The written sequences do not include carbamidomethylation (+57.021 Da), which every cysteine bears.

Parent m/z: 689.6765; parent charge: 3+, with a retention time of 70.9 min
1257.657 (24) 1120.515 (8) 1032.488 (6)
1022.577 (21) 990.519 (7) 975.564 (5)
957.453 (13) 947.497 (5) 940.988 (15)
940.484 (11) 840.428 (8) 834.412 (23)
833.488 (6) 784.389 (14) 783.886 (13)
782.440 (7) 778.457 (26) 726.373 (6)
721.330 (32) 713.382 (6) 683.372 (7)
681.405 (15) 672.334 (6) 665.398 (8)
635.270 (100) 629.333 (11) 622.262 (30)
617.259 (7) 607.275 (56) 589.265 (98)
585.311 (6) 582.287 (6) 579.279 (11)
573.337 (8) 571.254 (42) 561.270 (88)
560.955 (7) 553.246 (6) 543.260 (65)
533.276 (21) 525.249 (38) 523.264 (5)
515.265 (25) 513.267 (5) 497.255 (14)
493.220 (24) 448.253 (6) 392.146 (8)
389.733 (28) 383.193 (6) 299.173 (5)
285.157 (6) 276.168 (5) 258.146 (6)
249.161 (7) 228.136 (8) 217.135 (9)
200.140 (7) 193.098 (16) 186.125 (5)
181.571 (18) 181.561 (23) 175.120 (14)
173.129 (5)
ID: ETK(+42.01)AQLEDYLLVEGCTR (90%); or (+42.01)-ETKAQLEDYLLVEGCTR (5%)
The site of the modification is ambiguous.
PTMs: acetylation on K3
Theoretical neutral mass: 2065.9990 Da
Matched intensity: 15%
Bonds covered: 9 of 16
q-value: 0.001
From protein: Pentafunctional AROM polypeptide (ARO1, P08566)
Species: Saccharomyces cerevisiae
Observed mass: 2066.008 Da
Stretches of unproven order: E1-L6, E7-D8, G14-C15
Ions assigned, assuming the first: 175.120 is y1, 276.168 is y2, 383.193 is b3-H2O, 493.220 is y4, 582.287 is b5-H2O, 622.262 is y5, 713.382 is b6, 721.330 is y6, 834.412 is y7, 947.497 is y8, 957.453 is b8, 1120.515 is b9

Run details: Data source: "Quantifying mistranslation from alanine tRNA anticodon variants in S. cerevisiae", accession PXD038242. The analysed material came from Saccharomyces cerevisiae. Bead-beating lysis, reduction/alkylation, LysC digestion (or Sulfo-NHS acetylation plus trypsin for Lys variants), C18 stage-tip desalting; C18 nanoLC 95-min gradient, Orbitrap Eclipse data-dependent HCD MS/MS. Recorded for this sample: material: cells; medium: medium lacking leucine and uracil. Digestion: trypsin. Mass spectrometer Orbitrap Eclipse, fragmentation HCD.